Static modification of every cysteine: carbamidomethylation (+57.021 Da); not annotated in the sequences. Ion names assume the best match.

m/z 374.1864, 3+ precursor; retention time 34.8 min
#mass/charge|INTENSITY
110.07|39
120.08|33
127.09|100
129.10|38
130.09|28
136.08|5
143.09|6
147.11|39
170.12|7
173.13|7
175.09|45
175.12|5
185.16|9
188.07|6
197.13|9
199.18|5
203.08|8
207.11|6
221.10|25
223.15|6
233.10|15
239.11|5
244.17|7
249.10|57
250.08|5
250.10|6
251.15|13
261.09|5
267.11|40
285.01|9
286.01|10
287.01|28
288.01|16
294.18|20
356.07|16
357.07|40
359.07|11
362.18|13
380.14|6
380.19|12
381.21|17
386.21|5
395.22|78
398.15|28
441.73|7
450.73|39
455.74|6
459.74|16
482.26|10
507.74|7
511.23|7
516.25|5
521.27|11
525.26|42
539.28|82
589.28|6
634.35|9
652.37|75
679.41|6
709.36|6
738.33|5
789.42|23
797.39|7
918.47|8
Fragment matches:
147.11 y1 +K
294.18 y2 +F
381.21 y3 +S
482.26 y4 +T
539.28 y5 +G
652.37 y6 +L
789.42 y7 +H
395.22 y7 2+
918.47 y8 +E
459.74 y8 2+
525.26 y9 2+ +M
203.08 b2 +AM
129.10 y1-H2O
130.09 y1-NH3
521.27 y5-H2O
634.35 y6-H2O
386.21 y7-H2O 2+
450.73 y8-H2O 2+
516.25 y9-H2O 2+
175.09 a2
223.15 int. HL-CO
233.10 int. ME-CO
239.11 int. EH-CO
249.10 int. EH-H2O
251.15 int. HL
261.09 int. ME
267.11 int. EH
362.18 int. EHL-H2O
380.14 int. MEH-H2O
380.19 int. EHL
398.15 int. MEH
511.23 int. MEHL
110.07 imm. H
120.08 imm. F
Proposed sequence: AMEHLGTSFK
Match probability: 99%
Also possible: none in contention
Modifications: none
Intensity explained: 69%
Bonds covered: 9 of 9
Source protein: Prolyl 3-hydroxylase 3 (P3H3, Q8IVL6)
Protein positions: 393-402
Protein's organism: Homo sapiens
Measured neutral mass: 1119.537 Da
Order not shown by the fragments: none

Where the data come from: Sample source (organism): Homo sapiens. The fragmentation method was HCD.